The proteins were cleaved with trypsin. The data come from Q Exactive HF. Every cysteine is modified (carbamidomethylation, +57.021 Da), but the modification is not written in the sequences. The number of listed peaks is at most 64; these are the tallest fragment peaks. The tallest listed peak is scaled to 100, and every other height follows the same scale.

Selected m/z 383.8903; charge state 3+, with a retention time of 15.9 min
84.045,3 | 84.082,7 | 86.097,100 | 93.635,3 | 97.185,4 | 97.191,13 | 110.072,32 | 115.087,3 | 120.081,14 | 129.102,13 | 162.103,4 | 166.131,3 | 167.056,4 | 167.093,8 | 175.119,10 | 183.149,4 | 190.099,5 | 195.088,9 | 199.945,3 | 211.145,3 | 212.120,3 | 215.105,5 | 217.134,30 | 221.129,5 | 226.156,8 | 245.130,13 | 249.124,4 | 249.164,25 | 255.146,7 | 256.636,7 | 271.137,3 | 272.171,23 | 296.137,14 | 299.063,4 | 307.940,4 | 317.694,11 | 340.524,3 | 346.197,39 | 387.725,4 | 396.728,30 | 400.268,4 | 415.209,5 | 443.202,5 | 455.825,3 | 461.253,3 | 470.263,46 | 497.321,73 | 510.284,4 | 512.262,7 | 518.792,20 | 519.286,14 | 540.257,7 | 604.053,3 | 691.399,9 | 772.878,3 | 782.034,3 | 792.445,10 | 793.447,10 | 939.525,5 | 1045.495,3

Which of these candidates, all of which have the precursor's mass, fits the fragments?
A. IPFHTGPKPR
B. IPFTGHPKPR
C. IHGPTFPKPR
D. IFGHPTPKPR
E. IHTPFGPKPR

B, i.e. IPFTGHPKPR.

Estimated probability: 99%
Fragment ions:
175.119,y1
272.171,y2
400.268,y3
497.321,y4
249.164,y4^2
317.694,y5^2
691.399,y6
792.445,y7
396.728,y7^2
939.525,y8
470.263,y8^2
518.792,y9^2
346.197,y9^3
211.145,b2
255.146,y2-NH3
387.725,y7-H2O^2
461.253,y8-H2O^2
183.149,a2
167.093,internal GH-CO
195.088,internal GH
217.134,internal PF-CO
221.129,internal FT-CO
226.156,internal PK
245.130,internal PF
249.124,internal FT
296.137,internal TGH
443.202,internal FTGH
540.257,internal PFTGH
84.082,imm(K-NH3)
86.097,imm(L/I)
110.072,imm(H)
120.081,imm(F)
793.447,y7+i